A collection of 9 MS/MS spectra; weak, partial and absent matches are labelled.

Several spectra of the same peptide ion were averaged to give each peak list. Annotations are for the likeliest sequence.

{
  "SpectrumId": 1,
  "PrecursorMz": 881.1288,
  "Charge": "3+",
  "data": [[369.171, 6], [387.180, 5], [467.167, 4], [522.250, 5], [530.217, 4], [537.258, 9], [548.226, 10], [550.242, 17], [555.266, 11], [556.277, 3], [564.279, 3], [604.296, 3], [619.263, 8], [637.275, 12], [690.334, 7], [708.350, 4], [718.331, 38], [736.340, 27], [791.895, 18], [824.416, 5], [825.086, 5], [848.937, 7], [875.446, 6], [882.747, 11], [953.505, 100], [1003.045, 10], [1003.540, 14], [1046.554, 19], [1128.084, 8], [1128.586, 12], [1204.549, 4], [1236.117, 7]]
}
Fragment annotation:
791.895: y15^2
953.505: y18^2
1003.045: y19^2
1046.554: y20^2
1128.084: y21^2
1236.117: y23^2
824.416: y23^3
387.180: b4
550.242: b5
637.275: b6
736.340: b7
369.171: b4-H2O
619.263: b6-H2O
718.331: b7-H2O
522.250: a5
708.350: a7
875.446: prec-NH3^3
467.167: internal-SEYS
1003.540: y19^2 iso1
1128.586: y21^2 iso1
Putative IDs:
1) AVSEYSVPIIPSIDVLNHSVASDTK: 90%
Theoretical neutral mass: 2640.3647 Da | Matched intensity: 81% | Bond coverage: 6 of 24 | Stretches of unproven order: A1-V2, S3-E4, P8-I10, P11-K25

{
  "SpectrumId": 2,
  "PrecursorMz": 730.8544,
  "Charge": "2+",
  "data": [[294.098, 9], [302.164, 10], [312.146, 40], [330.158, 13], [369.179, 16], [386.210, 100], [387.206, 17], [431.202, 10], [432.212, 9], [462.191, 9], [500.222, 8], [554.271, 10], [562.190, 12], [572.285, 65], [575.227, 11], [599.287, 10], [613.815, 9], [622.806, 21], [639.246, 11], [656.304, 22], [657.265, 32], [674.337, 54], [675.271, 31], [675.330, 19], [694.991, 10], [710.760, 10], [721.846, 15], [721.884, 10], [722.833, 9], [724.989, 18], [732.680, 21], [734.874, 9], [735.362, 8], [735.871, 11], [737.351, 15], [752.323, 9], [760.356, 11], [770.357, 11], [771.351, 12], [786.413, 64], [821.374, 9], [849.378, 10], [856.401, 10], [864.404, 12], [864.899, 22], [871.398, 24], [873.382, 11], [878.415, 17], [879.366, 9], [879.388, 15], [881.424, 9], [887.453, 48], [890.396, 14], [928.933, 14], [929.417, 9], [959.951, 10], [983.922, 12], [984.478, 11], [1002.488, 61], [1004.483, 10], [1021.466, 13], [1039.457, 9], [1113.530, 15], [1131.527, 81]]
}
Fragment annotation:
386.210: y3
572.285: y4
786.413: y6
887.453: y7
1002.488: y8
1131.527: y9
622.806: y10^2
330.158: b3
675.271: b6
369.179: y3-NH3
554.271: y4-H2O
656.304: y5-NH3
984.478: y8-H2O
1113.530: y9-H2O
312.146: b3-H2O
657.265: b6-H2O
770.357: b7-H2O
871.398: b8-H2O
302.164: a3
721.846: prec-H2O^2
431.202: internal-DTLT
387.206: y3 iso1
Putative IDs:
1) DTIEDTLTWPNR: 99%
Theoretical neutral mass: 1459.6943 Da | Matched intensity: 57% | Bond coverage: 7 of 11 | Stretches of unproven order: D1-T2, L7-T8, P10-R12

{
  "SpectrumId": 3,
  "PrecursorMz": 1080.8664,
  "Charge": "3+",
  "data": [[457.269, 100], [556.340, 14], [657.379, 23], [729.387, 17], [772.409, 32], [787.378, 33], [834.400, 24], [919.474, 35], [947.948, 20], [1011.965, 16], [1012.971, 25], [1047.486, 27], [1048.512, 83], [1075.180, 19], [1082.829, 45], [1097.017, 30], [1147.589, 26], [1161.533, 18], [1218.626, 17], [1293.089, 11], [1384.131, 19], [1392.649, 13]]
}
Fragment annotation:
457.269: y4
556.340: y5
657.379: y6
772.409: y7
919.474: y8
1048.512: y9
1147.589: y10
1218.626: y11
787.378: y14^2
729.387: b7
834.400: b15^2
1011.965: b18^2
1047.486: b19^2
1097.017: b20^2
1161.533: b21^2
1392.649: b25^2
1384.131: b25-NH3^2
1075.180: prec-NH3^3
Putative IDs:
1) AITTGWVHPSIN[Deamidated]QFNPEEAVEFDTVPNVK: 40%
2) AITTGWVHPSINQFN[Deamidated]PEEAVEFDTVPNVK: 35%
3) AITTGWVHPSINQ[Deamidated]FNPEEAVEFDTVPNVK: 15%

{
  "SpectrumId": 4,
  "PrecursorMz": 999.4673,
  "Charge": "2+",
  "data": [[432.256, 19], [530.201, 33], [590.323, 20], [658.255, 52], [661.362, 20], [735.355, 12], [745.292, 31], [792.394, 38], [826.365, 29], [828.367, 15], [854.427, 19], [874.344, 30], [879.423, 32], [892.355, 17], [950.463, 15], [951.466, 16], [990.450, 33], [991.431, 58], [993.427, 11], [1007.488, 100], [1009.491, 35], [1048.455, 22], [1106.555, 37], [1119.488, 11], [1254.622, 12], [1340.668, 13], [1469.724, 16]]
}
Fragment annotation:
432.256: y3
590.323: y5
661.362: y6
792.394: y7
879.423: y8
950.463: y9
1007.488: y10
1106.555: y11
1340.668: y13
530.201: b5
658.255: b6
745.292: b7
892.355: b8
991.431: b9
1048.455: b10
1119.488: b11
826.365: y16-NH3^2
874.344: b8-H2O
990.450: prec-H2O^2
951.466: y9 iso1
Putative IDs:
1) AEEAEQSFVGASMAGTWVK: 99%
Theoretical neutral mass: 1996.9200 Da | Matched intensity: 84% | Bond coverage: 11 of 18 | Stretches of unproven order: A1-E5, G15-T16, W17-K19

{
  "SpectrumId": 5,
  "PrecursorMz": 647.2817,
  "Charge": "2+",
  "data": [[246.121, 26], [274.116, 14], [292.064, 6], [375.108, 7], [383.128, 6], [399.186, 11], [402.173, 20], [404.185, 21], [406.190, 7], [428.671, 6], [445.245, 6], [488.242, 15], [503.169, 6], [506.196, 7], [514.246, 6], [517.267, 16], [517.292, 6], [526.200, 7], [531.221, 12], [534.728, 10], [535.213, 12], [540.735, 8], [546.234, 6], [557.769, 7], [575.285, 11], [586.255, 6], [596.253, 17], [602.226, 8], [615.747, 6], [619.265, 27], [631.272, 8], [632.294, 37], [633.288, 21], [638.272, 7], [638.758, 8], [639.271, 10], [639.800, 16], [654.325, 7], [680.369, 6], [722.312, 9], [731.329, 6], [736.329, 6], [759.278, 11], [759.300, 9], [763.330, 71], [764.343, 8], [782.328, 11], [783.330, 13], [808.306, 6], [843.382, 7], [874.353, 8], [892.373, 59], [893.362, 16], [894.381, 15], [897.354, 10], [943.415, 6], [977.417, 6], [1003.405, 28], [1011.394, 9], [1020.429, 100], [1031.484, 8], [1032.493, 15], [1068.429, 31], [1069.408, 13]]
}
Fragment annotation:
404.185: y3
517.267: y4
632.294: y5
763.330: y6
892.373: y7
1020.429: y8
274.116: b2
402.173: b3
531.221: b4
874.353: y7-H2O
1003.405: y8-NH3
759.278: b6-H2O
246.121: a2
638.272: prec-H2O^2
638.758: prec-NH3^2
633.288: y5 iso1
639.271: prec-NH3^2 iso1
764.343: y6 iso1
893.362: y7 iso1
Putative IDs:
1) C[Carbamidomethyl]IQEMDIDNR: 99%
Theoretical neutral mass: 1292.5489 Da | Matched intensity: 53% | Bond coverage: 6 of 9 | Stretches of unproven order: C1-I2, D8-R10

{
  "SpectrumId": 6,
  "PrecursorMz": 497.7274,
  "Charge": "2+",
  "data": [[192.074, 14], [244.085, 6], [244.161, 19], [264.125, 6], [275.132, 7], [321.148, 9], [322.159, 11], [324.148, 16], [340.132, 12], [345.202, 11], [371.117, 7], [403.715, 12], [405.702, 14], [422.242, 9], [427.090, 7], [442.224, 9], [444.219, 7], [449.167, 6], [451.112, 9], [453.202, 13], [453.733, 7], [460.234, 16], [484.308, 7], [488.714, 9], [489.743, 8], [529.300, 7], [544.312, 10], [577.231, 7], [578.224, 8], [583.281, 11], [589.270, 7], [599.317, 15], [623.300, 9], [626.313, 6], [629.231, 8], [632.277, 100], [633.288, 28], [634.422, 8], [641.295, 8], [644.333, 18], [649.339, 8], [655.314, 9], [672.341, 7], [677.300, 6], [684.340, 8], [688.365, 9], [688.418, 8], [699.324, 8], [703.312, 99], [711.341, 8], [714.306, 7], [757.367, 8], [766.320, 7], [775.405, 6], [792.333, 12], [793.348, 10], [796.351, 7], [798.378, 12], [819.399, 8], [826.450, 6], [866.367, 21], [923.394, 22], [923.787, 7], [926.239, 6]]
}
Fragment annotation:
244.161: y2
460.234: y4
632.277: y6
703.312: y7
866.367: y8
923.394: y9
442.224: y4-H2O
488.714: prec-H2O^2
244.085: internal-AGD
633.288: y6 iso1
Putative IDs:
1) AGYAGDDTPK: 99%
Theoretical neutral mass: 993.4403 Da | Matched intensity: 40% | Bond coverage: 6 of 9 | Stretches of unproven order: G5-D6, D7-T8, P9-K10

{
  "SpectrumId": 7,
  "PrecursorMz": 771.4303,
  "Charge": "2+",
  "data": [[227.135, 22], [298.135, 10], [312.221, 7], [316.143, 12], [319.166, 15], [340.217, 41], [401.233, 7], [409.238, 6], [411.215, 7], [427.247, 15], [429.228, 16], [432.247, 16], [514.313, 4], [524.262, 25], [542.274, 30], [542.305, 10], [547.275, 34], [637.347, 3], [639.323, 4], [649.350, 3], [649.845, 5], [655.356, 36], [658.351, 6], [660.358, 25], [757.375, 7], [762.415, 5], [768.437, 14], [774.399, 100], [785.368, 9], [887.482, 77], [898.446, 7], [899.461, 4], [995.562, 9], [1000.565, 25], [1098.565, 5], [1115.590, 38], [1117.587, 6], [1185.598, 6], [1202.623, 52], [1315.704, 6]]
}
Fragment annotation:
319.166: y3
432.247: y4
547.275: y5
660.358: y6
774.399: y7
887.482: y8
1000.565: y9
1115.590: y10
1202.623: y11
1315.704: y12
658.351: y12^2
227.135: b2
340.217: b3
427.247: b4
542.274: b5
655.356: b6
768.437: b7
995.562: b9
757.375: y7-NH3
1098.565: y10-NH3
1185.598: y11-NH3
649.350: y12-H2O^2
649.845: y12-NH3^2
409.238: b4-H2O
524.262: b5-H2O
637.347: b6-H2O
312.221: a3
762.415: prec-H2O^2
298.135: internal-LSD-H2O
316.143: internal-LSD
429.228: internal-LLSD
Putative IDs:
1) [Acetyl]-ALLSDLINLDLSGR: 99%
Theoretical neutral mass: 1540.8461 Da | Matched intensity: 92% | Bond coverage: 10 of 13 | Stretches of unproven order: A1-L2, S12-R14

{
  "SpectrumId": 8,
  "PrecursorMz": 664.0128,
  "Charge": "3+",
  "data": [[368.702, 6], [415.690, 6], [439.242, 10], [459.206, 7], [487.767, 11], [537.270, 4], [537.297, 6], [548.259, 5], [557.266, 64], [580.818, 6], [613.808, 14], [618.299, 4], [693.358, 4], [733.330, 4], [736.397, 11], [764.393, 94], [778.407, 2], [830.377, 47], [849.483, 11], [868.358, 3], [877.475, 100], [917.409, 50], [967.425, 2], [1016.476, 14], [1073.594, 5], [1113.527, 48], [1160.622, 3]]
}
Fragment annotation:
618.299: y6
733.330: y7
830.377: y8
415.690: y8^2
917.409: y9
459.206: y9^2
1016.476: y10
1113.527: y11
557.266: y11^2
613.808: y12^2
537.270: b5
764.393: b8
877.475: b9
439.242: b9^2
487.767: b10^2
1073.594: b11
537.297: b11^2
1160.622: b12
580.818: b12^2
548.259: y11-H2O^2
736.397: a8
849.483: a9
Putative IDs:
1) APRPDAGVLPVSPDDDAAVK: 90%
Theoretical neutral mass: 1989.0167 Da | Matched intensity: 97% | Bond coverage: 8 of 19 | Stretches of unproven order: A1-D5, A6-V8, D15-K20

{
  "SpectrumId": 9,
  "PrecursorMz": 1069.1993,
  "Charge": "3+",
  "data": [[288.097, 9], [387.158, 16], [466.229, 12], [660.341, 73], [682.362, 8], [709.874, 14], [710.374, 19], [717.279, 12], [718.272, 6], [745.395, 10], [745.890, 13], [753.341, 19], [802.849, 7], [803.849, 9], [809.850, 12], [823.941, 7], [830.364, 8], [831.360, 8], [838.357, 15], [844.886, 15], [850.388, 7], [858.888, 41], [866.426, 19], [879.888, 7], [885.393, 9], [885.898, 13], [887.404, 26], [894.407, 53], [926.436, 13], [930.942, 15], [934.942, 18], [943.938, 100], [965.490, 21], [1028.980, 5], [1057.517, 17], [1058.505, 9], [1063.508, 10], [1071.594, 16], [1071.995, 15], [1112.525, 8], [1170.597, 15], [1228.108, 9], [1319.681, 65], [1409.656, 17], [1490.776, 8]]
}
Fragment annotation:
466.229: y4
753.341: y7
866.426: y8
965.490: y9
1319.681: y13
660.341: y13^2
709.874: y14^2
745.395: y15^2
831.360: b8
1057.517: b10
1170.597: b11
858.888: b16^2
894.407: b17^2
943.938: b18^2
926.436: b9-H2O
885.393: b17-H2O^2
934.942: b18-H2O^2
1063.508: prec-NH3^3
710.374: y14^2 iso1
745.890: y15^2 iso1
885.898: b17-H2O^2 iso1
1058.505: b10 iso1
Putative IDs:
1) AVHYDASSLLIC[Carbamidomethyl]DDGVAVPASVVLDATGFSR: 90%
Theoretical neutral mass: 3204.5761 Da | Matched intensity: 69% | Bond coverage: 10 of 30 | Stretches of unproven order: A1-S8, C12-V16, P19-V22, D25-T27, G28-R31

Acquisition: The origin of the sample is Zea mays. Precursors were fragmented using CID.